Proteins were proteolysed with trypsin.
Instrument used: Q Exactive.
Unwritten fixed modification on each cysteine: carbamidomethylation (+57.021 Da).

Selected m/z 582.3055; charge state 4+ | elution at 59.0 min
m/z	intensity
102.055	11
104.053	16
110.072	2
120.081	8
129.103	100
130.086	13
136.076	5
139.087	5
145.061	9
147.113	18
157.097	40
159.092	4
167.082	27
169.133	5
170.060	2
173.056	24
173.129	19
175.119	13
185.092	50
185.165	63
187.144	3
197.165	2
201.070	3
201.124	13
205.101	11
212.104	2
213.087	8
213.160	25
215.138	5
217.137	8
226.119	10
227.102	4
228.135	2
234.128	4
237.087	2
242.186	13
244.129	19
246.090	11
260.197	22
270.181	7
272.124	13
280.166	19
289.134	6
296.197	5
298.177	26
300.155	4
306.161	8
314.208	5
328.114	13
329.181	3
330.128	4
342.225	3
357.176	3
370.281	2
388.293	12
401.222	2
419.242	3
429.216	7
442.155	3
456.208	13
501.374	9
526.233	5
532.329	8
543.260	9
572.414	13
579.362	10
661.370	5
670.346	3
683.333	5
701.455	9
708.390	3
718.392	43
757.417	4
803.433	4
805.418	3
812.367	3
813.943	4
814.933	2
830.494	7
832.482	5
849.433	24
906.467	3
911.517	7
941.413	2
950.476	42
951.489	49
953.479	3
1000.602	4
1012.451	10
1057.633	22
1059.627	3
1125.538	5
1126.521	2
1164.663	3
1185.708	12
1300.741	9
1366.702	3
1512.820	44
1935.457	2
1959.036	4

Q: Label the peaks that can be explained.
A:
147.113  y1
260.197  y2
388.293  y3
501.374  y4
572.414  y5
701.455  y6
830.494  y7
1000.602  y9
1057.633  y10
1185.708  y11
1300.741  y12
708.390  y13(2+)
1512.820  y14
813.943  y15(2+)
173.056  b2
272.124  b3
456.208  b5
129.103  y1-18
130.086  y1-17
242.186  y2-18
370.281  y3-18
342.225  y6-18(2+)
805.418  y15-17(2+)
145.061  a2
244.129  a3
228.135  internal GGL
280.166  internal PSI-18
298.177  internal PSI
300.155  internal GLE
328.114  internal PDD
330.128  internal EEA
357.176  internal GGLE
429.216  internal PSIM
442.155  internal NPDD
543.260  internal PSIMN
102.055  Imm-E
104.053  Imm-M

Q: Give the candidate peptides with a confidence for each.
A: DGVPSIMNPDDKGGLEEALKLK
Est. probability: 0.99
Probably mixed in: VITMGEIMLR/2 at m/z 581.82, with y1 175.119, b2 213.160, b3 314.208, y3 419.242, y4 532.329, y5 661.370, y6 718.392, y7 849.433, y8 950.476